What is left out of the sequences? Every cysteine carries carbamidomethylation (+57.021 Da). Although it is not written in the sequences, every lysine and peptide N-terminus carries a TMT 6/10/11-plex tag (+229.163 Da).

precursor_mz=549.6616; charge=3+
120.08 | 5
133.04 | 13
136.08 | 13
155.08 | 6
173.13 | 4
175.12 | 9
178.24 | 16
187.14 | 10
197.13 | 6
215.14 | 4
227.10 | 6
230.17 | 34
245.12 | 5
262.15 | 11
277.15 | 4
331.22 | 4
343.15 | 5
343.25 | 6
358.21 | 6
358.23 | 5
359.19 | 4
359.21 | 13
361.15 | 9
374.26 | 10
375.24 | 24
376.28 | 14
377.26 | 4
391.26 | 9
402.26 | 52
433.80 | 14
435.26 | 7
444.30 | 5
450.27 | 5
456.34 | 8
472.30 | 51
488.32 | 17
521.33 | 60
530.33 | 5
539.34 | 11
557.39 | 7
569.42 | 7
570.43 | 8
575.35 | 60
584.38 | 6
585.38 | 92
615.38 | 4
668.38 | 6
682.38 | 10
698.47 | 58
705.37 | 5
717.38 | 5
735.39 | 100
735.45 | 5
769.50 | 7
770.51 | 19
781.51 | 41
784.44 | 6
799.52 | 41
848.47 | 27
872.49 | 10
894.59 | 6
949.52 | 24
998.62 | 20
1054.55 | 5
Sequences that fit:
1) ELIITLCSLISR, firm, 99%
Modifications: only the fixed ones | Backbone bonds with an ion: 11 of 11 | Species: Felis catus
Matched peaks: [(133.04, "Imm-C(cam)"), (175.12, "y1"), (187.14, "int IT-CO"), (197.13, "int IT-H2O"), (215.14, "int IT"), (230.17, "whole tag"), (245.12, "y2-NH3"), (262.15, "y2"), (331.22, "a1"), (343.15, "int LCS-H2O"), (358.21, "y3-NH3"), (359.19, "y6-H2O(2+)"), (359.21, "b1"), (361.15, "int LCS"), (375.24, "y3"), (444.30, "a2"), (472.30, "b2"), (488.32, "y4"), (557.39, "a3"), (575.35, "y5"), (585.38, "b3"), (698.47, "b4"), (717.38, "y6-H2O"), (735.39, "y6"), (781.51, "b5-H2O"), (799.52, "b5"), (848.47, "y7"), (894.59, "b6-H2O"), (949.52, "y8")]

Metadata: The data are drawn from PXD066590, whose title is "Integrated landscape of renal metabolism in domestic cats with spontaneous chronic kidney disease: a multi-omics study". Sample source (organism): Felis catus. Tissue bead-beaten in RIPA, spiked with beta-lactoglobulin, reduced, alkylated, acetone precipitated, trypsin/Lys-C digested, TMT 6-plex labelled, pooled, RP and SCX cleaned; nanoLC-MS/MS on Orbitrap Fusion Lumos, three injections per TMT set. Recorded for this sample: material: kidney medulla. The digestion used trypsin. Analysis was carried out on Orbitrap Fusion Lumos.